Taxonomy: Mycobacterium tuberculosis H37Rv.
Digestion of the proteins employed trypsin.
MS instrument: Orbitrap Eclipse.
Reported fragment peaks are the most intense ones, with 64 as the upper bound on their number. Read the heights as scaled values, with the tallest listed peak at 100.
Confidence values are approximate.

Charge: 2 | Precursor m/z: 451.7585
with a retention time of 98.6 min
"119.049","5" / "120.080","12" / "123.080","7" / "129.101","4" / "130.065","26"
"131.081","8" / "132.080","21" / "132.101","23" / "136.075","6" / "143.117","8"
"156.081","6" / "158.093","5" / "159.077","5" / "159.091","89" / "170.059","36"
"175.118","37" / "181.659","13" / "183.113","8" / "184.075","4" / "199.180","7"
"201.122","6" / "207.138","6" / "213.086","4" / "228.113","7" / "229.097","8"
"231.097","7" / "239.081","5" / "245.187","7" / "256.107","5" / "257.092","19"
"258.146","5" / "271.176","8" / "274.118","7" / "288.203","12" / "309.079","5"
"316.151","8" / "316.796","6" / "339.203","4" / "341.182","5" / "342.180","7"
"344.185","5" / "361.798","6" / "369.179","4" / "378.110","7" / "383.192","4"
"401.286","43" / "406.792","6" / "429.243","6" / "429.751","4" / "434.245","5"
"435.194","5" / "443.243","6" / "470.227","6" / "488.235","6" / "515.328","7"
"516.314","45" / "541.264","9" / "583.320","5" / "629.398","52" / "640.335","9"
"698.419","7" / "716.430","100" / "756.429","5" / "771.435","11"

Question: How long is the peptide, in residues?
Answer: Peptide length = 7 residues.

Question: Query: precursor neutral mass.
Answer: (m/z − 1.00728) × 2 = 901.502 Da.

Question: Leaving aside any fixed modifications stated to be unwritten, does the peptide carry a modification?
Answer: None to report.

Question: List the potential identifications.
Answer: WSLDLLR
Probability correct: 99%
Other possibilities: none

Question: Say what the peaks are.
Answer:
158.093	y1-NH3
159.091	imm. W
175.118	y1
183.113	internal SL-H2O
201.122	internal SL
256.107	b2-H2O
271.176	y2-NH3
274.118	b2
288.203	y2
316.151	internal SLD
401.286	y3
443.243	parent-NH3++
516.314	y4
629.398	y5
698.419	y6-H2O
716.430	y6

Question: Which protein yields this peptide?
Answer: [Acyl-carrier-protein] phosphodiesterase PptH (pptH, I6YEE1), residues 61 to 67.

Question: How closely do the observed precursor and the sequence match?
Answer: The error is +0.3 ppm relative to the theoretical m/z of 451.7584.

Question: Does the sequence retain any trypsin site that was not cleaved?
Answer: No missed sites.